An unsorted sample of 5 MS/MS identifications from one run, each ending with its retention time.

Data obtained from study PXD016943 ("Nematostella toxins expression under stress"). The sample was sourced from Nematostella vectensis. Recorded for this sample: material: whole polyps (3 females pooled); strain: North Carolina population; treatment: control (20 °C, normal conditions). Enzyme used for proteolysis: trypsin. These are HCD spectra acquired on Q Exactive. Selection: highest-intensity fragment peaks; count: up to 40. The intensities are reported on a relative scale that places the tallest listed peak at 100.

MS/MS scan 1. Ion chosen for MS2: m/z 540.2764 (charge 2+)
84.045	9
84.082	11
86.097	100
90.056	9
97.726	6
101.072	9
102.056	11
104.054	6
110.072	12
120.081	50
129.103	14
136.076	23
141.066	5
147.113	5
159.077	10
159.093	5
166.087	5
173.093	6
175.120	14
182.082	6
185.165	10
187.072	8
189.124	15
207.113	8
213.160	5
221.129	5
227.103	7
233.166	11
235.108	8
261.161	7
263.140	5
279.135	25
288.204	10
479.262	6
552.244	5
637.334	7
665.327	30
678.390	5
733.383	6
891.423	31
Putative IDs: {"GELDHLPEVA": 0.99}
Peak annotations: y(1) +A = 90.056; y(2) +V = 189.124; b(2) +GE = 187.072; b(5) +LDH = 552.244; b(6) +L = 665.327; b(8) +PE = 891.423; a(2) = 159.077; a(6) = 637.334; int. PE = 227.103; int. LDHL = 479.262; imm(E-H2O) = 84.045; imm(L/I) = 86.097; imm(E) = 102.056; imm(H) = 110.072
Retention time: 86.6 min

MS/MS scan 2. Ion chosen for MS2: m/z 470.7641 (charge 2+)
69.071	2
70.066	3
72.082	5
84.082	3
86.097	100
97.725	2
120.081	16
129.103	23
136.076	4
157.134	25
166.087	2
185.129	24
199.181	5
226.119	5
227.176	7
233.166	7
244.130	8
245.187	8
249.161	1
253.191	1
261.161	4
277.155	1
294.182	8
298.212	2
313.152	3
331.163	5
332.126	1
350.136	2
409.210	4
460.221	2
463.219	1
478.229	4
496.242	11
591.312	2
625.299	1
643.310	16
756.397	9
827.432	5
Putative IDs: {"LAIFSDKF": 0.99}
Peak annotations: y(1) +F = 166.087; y(2) +K = 294.182; y(3) +D = 409.210; y(4) +S = 496.242; y(5) +F = 643.310; y(6) +I = 756.397; y(7) +A = 827.432; b(2) +LA = 185.129; b(3) +I = 298.212; y(2)-NH3 = 277.155; y(4)-H2O = 478.229; y(5)-H2O = 625.299; y(5)-H2O^2 = 313.152; a(2) = 157.134; int. IF-CO = 233.166; int. DK = 244.130; int. IF = 261.161; int. SDK = 331.163; int. FSD-H2O = 332.126; int. FSD = 350.136; int. IFSD = 463.219; imm(K-NH3) = 84.082; imm(L/I) = 86.097; imm(F) = 120.081
Retention time: 100.4 min

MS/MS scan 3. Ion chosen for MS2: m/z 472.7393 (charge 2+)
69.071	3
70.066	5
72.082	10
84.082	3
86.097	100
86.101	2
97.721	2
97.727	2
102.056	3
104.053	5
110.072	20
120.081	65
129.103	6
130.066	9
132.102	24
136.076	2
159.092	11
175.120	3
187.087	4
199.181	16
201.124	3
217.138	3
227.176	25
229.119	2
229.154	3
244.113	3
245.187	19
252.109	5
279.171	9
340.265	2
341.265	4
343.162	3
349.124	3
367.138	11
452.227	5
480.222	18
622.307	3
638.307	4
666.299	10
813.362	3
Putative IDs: {"HNDIWFI": 0.95}
Peak annotations: y(1) +I = 132.102; y(2) +F = 279.171; b(2) +HN = 252.109; b(3) +D = 367.138; b(4) +I = 480.222; b(5) +W = 666.299; b(6) +F = 813.362; b(3)-H2O = 349.124; a(4) = 452.227; a(5) = 638.307; int. DI-CO = 201.124; int. DI = 229.119; int. NDI = 343.162; imm(L/I) = 86.097; imm(H) = 110.072; imm(F) = 120.081; imm(W) = 159.092
Retention time: 114.3 min

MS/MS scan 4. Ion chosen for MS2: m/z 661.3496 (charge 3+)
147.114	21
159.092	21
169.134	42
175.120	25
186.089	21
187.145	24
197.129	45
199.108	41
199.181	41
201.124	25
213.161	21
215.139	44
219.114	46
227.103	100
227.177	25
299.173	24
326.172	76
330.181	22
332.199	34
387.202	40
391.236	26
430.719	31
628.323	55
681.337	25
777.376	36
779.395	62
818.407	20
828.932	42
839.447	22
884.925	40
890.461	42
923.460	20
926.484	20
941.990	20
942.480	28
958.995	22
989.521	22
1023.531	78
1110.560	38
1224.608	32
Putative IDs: {"VPEVPVHNSPSYIRPSGF": 0.99}
Peak annotations: y(7) = 839.447; y(8) +S = 926.484; y(9) +P = 1023.531; y(10) +S = 1110.560; y(11) +N = 1224.608; y(12)^2 +H = 681.337; y(14)^2 +PV = 779.395; y(15)^2 +V = 828.932; y(17)^3 +PE = 628.323; b(2) +VP = 197.129; b(3) +E = 326.172; y(6)-NH3^2 = 330.181; b(9)-NH3 = 942.480; a(2) = 169.134; int. PE-CO = 199.108; int. PE = 227.103
Retention time: 83.5 min

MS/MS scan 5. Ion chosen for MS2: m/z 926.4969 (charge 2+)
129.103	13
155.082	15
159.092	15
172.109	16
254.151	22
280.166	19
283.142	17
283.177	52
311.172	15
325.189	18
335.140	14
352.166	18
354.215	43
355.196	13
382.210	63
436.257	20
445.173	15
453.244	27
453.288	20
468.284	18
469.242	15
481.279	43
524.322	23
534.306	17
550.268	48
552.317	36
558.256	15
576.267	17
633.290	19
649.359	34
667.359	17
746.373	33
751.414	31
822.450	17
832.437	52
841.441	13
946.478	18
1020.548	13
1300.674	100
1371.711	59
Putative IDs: {"VAGPGVAPTGVNPGKPTWF": 0.99}
Peak annotations: y(2) +WF = 352.166; y(4) +PT = 550.268; y(7) +PGK = 832.437; y(8) +N = 946.478; y(12) = 1300.674; y(13) +A = 1371.711; y(17)^2 = 841.441; b(4) = 325.189; b(5) +G = 382.210; b(6) +V = 481.279; b(7) +A = 552.317; b(12) = 1020.548; b(7)-H2O = 534.306; a(5) = 354.215; a(7) = 524.322; int. GP = 155.082; int. PGV = 254.151; int. AGPG = 283.142; int. PGK = 283.177; int. VNP = 311.172; int. PTGV = 355.196; int. PTGVN = 469.242; int. PGKPTW = 667.359; imm(W) = 159.092
Retention time: 101.7 min